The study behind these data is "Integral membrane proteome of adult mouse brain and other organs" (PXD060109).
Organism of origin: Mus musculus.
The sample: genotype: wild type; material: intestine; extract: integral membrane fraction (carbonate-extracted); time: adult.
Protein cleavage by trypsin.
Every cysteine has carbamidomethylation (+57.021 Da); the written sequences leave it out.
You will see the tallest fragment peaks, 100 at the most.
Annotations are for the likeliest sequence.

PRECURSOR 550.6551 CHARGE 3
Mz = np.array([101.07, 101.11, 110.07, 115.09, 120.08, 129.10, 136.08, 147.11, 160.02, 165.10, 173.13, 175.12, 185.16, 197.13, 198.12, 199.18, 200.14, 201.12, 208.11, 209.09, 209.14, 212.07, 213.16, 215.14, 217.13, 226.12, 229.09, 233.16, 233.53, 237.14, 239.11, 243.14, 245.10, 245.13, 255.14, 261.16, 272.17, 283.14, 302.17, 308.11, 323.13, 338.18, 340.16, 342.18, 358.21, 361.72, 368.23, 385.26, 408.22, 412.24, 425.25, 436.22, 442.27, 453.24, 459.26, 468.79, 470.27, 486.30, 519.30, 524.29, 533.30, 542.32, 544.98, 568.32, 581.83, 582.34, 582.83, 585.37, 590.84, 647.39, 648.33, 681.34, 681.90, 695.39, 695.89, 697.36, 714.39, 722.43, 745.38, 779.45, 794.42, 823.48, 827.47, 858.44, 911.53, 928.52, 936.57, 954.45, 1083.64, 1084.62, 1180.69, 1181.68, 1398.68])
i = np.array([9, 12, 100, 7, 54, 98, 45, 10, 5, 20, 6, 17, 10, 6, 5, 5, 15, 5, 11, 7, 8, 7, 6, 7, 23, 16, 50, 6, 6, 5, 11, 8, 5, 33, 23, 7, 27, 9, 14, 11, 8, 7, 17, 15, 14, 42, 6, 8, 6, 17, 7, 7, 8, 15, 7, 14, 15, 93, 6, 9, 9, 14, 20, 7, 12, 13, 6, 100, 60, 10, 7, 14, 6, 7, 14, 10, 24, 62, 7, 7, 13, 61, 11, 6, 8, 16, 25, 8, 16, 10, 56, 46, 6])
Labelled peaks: 175.12 y1 +R, 272.17 y2 +P, 385.26 y3 +L, 486.30 y4 +T, 585.37 y5 +V, 722.43 y6 +H, 361.72 y6 2+, 823.48 y7 +T, 412.24 y7 2+, 936.57 y8 +L, 468.79 y8 2+, 1083.64 y9 +F, 542.32 y9 2+, 1180.69 y10 +P, 590.84 y10 2+, 647.39 y11 2+ +L, 243.14 b2 +KN, 470.27 b4 +NL, 714.39 b6 +PF, 827.47 b7 +L, 928.52 b8 +T, 533.30 b9 2+ +H, 582.83 b10 2+ +V, 255.14 y2-NH3, 368.23 y3-NH3, 581.83 y10-H2O 2+, 582.34 y10-NH3 2+, 695.89 y12-NH3 2+, 226.12 b2-NH3, 340.16 b3-NH3, 453.24 b4-NH3, 697.36 b6-NH3, 524.29 b9-H2O 2+, 101.11 a1, 544.98 prec-NH3 3+, 173.13 int. VT-CO, 197.13 int. LT-H2O, 201.12 int. VT, 209.14 int. HV-CO, 215.14 int. LT, 217.13 int. PF-CO, 229.09 int. NN, 237.14 int. HV, 239.11 int. TH, 245.13 int. PF, 342.18 int. NNL, 358.21 int. LPF, 459.26 int. PFLT, 695.39 int. PFLTHV, 110.07 immonium H, 120.08 immonium F
Sequences that fit:
1. KNNLPFLTHVTLPR, very high, 99%
Modifications: none; Formula: C76H124N22O19; Precursor error: +1.3 ppm; Bond coverage: 12 of 13; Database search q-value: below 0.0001; Protein match: Acyl-CoA:lysophosphatidylglycerol acyltransferase 1 (Lpgat1, Q91YX5); Protein positions: 201-214; Protein's organism: Mus musculus; Residues whose order the peaks leave open: K1-N2